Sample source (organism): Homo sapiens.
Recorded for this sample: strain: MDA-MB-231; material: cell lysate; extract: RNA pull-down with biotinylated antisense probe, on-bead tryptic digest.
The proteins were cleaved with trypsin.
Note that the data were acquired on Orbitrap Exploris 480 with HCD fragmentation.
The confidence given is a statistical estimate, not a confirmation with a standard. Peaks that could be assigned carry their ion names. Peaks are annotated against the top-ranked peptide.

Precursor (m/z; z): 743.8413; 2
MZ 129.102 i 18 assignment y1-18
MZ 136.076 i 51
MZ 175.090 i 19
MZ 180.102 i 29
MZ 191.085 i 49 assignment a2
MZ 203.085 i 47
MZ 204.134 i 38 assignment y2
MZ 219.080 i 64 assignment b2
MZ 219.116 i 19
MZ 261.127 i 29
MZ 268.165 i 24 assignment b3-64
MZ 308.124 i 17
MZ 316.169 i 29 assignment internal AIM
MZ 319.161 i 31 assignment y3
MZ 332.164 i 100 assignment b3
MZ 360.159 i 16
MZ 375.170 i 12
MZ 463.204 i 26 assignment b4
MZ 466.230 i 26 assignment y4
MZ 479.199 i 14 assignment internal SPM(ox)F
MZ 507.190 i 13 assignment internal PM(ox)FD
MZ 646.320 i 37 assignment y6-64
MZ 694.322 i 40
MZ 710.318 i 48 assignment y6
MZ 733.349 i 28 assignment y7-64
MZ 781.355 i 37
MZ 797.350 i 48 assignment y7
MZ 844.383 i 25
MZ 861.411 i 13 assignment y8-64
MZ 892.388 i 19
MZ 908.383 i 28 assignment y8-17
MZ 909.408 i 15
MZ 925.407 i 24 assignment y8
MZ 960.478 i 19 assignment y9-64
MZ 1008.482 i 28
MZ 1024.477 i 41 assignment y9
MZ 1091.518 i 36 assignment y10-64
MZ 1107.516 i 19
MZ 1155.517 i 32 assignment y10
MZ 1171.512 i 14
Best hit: M(ox)AIMVQSPM(ox)FDGK (0.50); or MAIM(ox)VQSPM(ox)FDGK (0.25); or M(ox)AIM(ox)VQSPMFDGK (0.20)
These differ only in where the modification sits.
Protein: Poly [ADP-ribose] polymerase 1 (PARP1, P09874)
Protein's organism: Homo sapiens